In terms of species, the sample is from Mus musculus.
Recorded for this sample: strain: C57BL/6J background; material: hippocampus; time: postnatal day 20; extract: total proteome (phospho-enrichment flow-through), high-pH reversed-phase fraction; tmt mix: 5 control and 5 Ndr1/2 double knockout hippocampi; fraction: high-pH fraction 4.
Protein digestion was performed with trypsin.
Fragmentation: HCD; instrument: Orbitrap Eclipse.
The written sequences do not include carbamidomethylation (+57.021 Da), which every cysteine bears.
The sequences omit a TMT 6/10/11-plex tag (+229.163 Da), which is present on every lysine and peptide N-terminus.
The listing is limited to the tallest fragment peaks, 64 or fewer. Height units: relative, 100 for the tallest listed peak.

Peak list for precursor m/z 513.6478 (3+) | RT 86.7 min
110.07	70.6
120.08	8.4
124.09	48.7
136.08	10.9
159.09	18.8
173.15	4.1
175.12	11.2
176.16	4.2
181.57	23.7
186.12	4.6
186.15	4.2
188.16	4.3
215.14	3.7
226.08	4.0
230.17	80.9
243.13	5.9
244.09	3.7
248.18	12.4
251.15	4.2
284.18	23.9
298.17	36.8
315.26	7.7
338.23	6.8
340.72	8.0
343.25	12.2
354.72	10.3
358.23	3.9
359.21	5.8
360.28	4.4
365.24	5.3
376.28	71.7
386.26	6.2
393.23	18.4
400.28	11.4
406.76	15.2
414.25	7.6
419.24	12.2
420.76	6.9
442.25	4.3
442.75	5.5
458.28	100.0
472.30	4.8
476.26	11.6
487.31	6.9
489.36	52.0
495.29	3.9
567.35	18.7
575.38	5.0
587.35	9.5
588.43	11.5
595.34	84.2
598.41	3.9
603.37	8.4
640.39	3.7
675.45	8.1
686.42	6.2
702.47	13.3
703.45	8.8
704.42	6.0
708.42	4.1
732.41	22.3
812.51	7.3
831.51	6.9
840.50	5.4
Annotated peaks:
376.28 → y1 +K
489.36 → y2 +I
588.43 → y3 +V
702.47 → y4 +N
831.51 → y5 +E
343.25 → b1 +L
458.28 → b2 +D
595.34 → b3 +H
298.17 → b3²⁺
708.42 → b4 +L
354.72 → b4²⁺
419.24 → b5²⁺ +E
476.26 → b6²⁺ +N
315.26 → a1
567.35 → a3
215.14 → internal-LE-CO
226.08 → internal-EN-H2O
243.13 → internal-LE
244.09 → internal-EN
251.15 → internal-HL
110.07 → imm(H)
230.17 → cleaved tag
Possible identities:
1. LDHLENVIK (0.99)
Modifications: only the fixed ones
Formula: C64[13C]8H121N15[15N]2O19
Calculated mass: 1537.9234 Da
Error: -1.2 ppm
Backbone bonds with an ion: 8 of 8
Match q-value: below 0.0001
Source protein: Polypeptide N-acetylgalactosaminyltransferase 18 (Galnt18, Q8K1B9)
Measured neutral mass: 1537.922 Da
Order not fixed by the main ion series: none